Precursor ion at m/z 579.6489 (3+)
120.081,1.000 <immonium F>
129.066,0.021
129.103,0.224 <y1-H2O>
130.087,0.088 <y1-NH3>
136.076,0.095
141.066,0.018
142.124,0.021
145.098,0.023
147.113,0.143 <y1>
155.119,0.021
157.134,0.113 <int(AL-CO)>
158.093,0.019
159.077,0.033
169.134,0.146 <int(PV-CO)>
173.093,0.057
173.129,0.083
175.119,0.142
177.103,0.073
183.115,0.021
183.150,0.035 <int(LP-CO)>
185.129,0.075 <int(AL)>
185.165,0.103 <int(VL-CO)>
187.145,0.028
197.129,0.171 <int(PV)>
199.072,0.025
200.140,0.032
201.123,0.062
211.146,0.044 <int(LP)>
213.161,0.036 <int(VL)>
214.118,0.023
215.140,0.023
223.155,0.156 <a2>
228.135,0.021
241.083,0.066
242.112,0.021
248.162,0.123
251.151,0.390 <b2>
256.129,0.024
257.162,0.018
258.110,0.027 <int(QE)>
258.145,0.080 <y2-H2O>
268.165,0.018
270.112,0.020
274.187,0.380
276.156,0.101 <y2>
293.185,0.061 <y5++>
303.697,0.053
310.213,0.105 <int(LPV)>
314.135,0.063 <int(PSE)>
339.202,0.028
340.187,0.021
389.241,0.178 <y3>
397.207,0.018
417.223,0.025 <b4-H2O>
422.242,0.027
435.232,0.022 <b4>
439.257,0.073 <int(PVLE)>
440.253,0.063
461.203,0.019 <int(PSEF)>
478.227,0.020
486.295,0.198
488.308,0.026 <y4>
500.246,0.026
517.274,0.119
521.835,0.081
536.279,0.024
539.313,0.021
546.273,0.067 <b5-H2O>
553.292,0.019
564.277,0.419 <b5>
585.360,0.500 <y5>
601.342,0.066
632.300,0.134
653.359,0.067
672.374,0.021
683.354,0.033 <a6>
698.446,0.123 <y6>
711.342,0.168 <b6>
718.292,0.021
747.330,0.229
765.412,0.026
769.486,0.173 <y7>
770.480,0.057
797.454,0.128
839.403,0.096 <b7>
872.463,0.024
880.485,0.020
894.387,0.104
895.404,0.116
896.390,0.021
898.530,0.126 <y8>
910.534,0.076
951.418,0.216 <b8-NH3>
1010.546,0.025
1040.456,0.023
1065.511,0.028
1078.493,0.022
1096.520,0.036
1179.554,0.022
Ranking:
1) HLPSEFQEALPVLEK (prob. 90%)
Molecular formula: C80H125N19O24 | Mass error: +6.0 ppm | Cleavages seen: 12 of 14 | Protein: CCA-adding enzyme (cca, Q8DUL8) | Location: 5-19 | Species: Streptococcus mutans | Residues the ladder does not order: H1-L2, P3-S4

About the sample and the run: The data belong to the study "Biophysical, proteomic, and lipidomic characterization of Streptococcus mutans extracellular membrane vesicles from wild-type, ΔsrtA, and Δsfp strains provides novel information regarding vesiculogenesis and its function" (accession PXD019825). The specimen is from Streptococcus mutans serotype C. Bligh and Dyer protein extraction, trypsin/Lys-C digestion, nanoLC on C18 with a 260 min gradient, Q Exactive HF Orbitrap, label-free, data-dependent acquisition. Conditions of this sample: material: cytoplasmic membrane; medium: Terleckyj defined medium; genotype: srtA deletion. The proteins were cleaved with trypsin. Instrument used: Q Exactive HF.